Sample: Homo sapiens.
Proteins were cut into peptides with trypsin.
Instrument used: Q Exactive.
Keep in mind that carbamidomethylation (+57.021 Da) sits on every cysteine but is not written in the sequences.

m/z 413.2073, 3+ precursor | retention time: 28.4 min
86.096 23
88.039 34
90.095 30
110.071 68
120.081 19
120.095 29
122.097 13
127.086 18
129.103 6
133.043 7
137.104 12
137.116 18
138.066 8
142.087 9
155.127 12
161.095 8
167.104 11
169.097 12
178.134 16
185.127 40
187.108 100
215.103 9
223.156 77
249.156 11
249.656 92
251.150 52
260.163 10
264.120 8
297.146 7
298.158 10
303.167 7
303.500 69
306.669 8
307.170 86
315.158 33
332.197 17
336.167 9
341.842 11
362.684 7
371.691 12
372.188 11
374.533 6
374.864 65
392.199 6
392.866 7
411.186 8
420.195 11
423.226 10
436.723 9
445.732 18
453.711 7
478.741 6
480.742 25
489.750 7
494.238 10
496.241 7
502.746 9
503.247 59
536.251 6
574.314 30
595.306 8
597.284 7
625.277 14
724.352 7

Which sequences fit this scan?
{"DVDR[Label:13C(6)15N(4)]EDR[Label:13C(6)15N(4)]FR[Label:13C(6)15N(4)]": 0.98}

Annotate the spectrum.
[(187.108, "a(2)"), (249.656, "y(3)(2+)"), (307.170, "y(4)(2+)"), (303.500, "y(6)(3+)"), (374.864, "y(8)(3+)"), (185.127, "y(1)"), (88.039, "a(1)"), (120.081, "imm. F"), (332.197, "y(2)"), (625.277, "b(5)"), (371.691, "y(5)(2+)"), (341.842, "y(7)(3+)"), (215.103, "b(2)"), (411.186, "DR[Label:13C(6)15N(4)]E internal"), (496.241, "b(4)"), (597.284, "a(5)"), (362.684, "y(5)-18(2+)"), (453.711, "b(7)(2+)")]